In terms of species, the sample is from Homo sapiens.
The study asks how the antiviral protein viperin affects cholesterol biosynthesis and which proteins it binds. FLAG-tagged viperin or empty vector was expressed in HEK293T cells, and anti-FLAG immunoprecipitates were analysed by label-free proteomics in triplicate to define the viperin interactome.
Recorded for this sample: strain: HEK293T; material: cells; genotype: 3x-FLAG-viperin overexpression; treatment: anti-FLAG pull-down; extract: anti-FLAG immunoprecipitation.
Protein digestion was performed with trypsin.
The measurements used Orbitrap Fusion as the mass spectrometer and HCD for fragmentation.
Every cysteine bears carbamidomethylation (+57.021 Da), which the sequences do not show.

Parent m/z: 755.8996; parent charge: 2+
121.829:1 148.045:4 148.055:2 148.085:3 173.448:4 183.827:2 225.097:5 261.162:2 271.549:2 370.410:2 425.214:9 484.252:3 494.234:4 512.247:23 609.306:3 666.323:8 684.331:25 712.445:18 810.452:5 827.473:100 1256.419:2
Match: unidentified
Precursor neutral mass: 1509.785 Da